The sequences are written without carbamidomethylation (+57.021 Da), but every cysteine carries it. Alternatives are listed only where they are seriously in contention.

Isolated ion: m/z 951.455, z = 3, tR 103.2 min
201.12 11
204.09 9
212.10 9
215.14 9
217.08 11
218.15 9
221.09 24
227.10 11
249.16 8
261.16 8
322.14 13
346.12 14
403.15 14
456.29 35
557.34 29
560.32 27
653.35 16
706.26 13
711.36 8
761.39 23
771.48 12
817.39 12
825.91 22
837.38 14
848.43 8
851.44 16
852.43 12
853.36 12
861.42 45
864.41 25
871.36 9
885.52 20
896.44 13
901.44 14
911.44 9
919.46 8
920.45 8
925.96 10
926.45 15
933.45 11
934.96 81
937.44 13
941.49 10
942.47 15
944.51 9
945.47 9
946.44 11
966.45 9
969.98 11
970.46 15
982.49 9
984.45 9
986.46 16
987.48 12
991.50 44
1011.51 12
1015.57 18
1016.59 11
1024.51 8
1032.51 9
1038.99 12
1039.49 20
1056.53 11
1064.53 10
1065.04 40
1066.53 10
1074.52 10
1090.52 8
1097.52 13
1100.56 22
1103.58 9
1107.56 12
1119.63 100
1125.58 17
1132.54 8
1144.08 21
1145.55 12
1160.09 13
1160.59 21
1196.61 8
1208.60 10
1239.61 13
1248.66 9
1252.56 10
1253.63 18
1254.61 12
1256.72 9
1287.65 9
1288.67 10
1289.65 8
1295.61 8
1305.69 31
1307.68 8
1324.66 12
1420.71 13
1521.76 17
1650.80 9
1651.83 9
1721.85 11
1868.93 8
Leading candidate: GYTDESAFIFAETDGEPHNTITPIAR
Certainty: near certain, 99%
Next best: n/a
Mods: none
Calculated mass: 2851.3301 Da
Intensity explained: 55%
Cleavages seen: 19 of 25
Order taken from the database: G1-Y2, P17-H18, T20-I21, P23-R26
Fragment ions:
* 215.14 = internal TI
* 217.08 = internal TD
* 221.09 = b2
* 227.10 = internal EP
* 261.16 = internal FI
* 322.14 = b3
* 346.12 = internal TDE
* 456.29 = y4
* 557.34 = y5
* 560.32 = y10^2
* 653.35 = y12^2
* 706.26 = b7-18
* 761.39 = y14^2
* 771.48 = y7
* 817.39 = y15-17^2
* 825.91 = y15^2
* 852.43 = y16-18^2
* 861.42 = y16^2
* 871.36 = b8
* 885.52 = y8
* 925.96 = y17-18^2
* 926.45 = y17-17^2
* 934.96 = y17^2
* 982.49 = y18-18^2
* 984.45 = b9
* 991.50 = y18^2
* 1056.53 = y19-17^2
* 1065.04 = y19^2
* 1100.56 = y20^2
* 1119.63 = y10
* 1144.08 = y21^2
* 1208.60 = y22^2
* 1248.66 = y11
* 1288.67 = y12-17
* 1295.61 = b24-17^2
* 1305.69 = y12
* 1420.71 = y13
* 1521.76 = y14
* 1650.80 = y15
* 1721.85 = y16
* 1868.93 = y17

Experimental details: Digestion enzyme: trypsin.